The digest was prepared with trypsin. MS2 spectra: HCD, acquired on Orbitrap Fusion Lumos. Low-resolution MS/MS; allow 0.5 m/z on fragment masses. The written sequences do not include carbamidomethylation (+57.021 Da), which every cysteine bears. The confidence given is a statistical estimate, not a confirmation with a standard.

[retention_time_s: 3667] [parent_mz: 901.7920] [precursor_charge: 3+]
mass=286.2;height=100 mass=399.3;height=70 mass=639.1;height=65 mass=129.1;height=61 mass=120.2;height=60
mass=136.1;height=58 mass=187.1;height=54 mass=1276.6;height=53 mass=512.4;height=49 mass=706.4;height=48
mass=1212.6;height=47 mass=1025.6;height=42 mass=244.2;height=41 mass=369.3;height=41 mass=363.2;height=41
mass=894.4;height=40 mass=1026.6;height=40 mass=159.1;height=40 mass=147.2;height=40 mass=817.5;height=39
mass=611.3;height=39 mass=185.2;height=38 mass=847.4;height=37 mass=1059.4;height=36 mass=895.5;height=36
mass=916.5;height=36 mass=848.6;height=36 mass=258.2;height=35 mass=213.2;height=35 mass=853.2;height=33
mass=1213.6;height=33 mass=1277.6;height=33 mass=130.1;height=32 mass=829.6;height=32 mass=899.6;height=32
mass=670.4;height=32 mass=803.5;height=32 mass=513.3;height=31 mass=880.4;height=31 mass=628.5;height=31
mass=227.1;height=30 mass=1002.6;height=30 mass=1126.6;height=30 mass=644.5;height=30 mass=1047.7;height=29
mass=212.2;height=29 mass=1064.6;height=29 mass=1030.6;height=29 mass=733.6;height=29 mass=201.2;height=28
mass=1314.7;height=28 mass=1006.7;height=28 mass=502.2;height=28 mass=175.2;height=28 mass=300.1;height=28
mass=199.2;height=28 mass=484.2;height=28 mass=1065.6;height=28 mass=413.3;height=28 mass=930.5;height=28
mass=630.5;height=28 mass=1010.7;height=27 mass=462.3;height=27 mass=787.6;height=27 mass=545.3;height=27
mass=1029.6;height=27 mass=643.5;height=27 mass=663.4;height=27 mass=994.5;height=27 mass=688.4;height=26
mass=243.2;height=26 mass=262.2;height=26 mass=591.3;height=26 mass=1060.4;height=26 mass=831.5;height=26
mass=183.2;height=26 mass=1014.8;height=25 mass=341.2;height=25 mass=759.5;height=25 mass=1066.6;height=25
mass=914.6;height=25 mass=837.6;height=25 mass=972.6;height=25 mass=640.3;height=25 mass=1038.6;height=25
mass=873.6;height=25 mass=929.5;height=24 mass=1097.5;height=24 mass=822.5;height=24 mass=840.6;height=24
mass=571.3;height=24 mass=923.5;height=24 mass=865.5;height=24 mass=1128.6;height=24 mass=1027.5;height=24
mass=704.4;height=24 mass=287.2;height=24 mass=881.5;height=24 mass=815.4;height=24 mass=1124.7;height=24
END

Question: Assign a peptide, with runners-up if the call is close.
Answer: DAVLLVFANKQDLPNAM(+15.99)NAAEVTDK, probability 0.99

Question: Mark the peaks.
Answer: 120.2 [immonium F] | 129.1 [y(1)-H2O] | 147.2 [y(1)] | 159.1 [a(2)] | 187.1 [b(2)] | 258.2 [a(3)] | 262.2 [y(2)] | 286.2 [b(3)] | 363.2 [y(3)] | 399.3 [b(4)] | 462.3 [y(4)] | 512.4 [b(5)] | 591.3 [y(5)] | 611.3 [b(6)] | 639.1 [y(12)^2] | 829.6 [b(8)] | 847.4 [y(8)] | 994.5 [y(9)] | 1065.6 [y(10)] | 1276.6 [y(12)] | 1277.6 [y(12) iso1] | 1314.7 [b(12)]